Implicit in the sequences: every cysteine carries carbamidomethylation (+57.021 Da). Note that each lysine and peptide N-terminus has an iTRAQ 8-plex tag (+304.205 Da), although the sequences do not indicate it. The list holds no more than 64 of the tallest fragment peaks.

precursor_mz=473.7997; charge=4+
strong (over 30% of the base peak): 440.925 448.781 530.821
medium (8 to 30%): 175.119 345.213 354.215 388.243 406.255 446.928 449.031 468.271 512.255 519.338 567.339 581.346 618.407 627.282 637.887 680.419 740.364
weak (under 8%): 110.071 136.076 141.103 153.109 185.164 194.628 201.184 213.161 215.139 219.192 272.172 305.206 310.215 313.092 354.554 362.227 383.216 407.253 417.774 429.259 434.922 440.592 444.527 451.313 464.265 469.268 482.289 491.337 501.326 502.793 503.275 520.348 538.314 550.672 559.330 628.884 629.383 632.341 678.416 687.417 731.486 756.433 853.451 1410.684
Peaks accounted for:
175.119 → y1
354.215 → y6 3+
406.255 → b1
417.774 → y4 2+
482.289 → y5 2+
491.337 → a2
501.326 → b2-H2O
519.338 → b2
530.821 → y6 2+
581.346 → y7 2+
618.407 → b3
628.884 → y8-H2O 2+
629.383 → y8-NH3 2+
637.887 → y8 2+
678.416 → y9-H2O 2+
687.417 → y9 2+
731.486 → b4
Best candidate: TIVLTPEQVKR
Conf.: 99%
Next best: n/a
Modifications: only the fixed ones
Calculated mass: 1891.1716 Da
Backbone bonds with an ion: 8 of 10
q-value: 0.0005
Protein: Photosystem II extrinsic protein V (psbV, A0T0C6)
Organism: Phaeodactylum tricornutum

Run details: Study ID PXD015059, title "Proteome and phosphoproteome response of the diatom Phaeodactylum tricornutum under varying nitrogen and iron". The specimen is from Phaeodactylum tricornutum. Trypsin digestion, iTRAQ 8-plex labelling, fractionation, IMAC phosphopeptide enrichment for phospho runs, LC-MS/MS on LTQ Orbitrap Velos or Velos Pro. The peptides come from proteins digested with trypsin. Measurements were performed with LTQ Orbitrap Velos as the instrument.